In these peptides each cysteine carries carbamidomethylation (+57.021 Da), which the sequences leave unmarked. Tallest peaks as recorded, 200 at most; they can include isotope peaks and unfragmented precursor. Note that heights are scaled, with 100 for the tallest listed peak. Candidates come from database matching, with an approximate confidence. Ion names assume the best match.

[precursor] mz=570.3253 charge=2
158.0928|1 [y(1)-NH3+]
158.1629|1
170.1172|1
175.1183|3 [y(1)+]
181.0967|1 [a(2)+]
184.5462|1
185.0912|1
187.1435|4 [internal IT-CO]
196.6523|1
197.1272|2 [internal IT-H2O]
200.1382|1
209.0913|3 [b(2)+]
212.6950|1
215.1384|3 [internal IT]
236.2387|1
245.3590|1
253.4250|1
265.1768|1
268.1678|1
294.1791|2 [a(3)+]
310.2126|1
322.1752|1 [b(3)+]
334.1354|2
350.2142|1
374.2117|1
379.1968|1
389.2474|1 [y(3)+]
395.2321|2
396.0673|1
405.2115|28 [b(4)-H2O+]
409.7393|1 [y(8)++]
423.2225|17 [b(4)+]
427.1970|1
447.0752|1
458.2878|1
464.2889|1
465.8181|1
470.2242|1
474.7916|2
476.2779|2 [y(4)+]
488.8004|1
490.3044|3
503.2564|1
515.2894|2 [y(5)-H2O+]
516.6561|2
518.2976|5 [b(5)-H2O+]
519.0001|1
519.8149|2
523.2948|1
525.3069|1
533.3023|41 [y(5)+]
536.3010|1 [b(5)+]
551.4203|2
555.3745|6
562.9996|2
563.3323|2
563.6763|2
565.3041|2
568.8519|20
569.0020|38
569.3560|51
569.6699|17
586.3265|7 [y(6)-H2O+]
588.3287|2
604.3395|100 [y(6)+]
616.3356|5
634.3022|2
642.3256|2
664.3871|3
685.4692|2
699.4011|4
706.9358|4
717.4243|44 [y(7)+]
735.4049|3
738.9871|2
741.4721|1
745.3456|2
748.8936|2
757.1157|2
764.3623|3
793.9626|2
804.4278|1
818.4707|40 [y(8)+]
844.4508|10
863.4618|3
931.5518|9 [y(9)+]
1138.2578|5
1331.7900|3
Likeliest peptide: (-17.03)-QPITLAGSTLR
Reliability: 50%
Other candidates: (-17.03)-QPLTLAGSTLR - 50%
The sequence fits with Ile and with Leu.
Measured neutral mass: 1138.636 Da

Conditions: The sample was prepared from Physcomitrium patens. Enzyme used for proteolysis: trypsin. Measured on LTQ Orbitrap Velos.